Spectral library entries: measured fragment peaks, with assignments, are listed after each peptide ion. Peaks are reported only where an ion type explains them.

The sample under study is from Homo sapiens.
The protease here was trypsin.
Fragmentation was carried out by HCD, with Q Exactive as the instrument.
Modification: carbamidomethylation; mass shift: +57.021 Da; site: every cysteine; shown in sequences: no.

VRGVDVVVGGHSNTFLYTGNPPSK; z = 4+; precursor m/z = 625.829
<pre>
120.081	999 b2-NH3++
680.364	916 b14-H2O++
428.250	813 y4
136.076	793 imm(Y)
689.367	776 b14++
863.425	642 y8
700.359	520 y7
762.900	469 b15++
754.387	371 b15-NH3++
599.317	370 y6
725.435	357 b7
753.897	315 b15-H2O++
638.841	287 b13++
819.442	239 b16++
527.293	214 b5
581.821	180 b12++
538.305	135 b11++
824.500	117 b8
629.834	97 b13-H2O++
</pre>
Confidence: 99%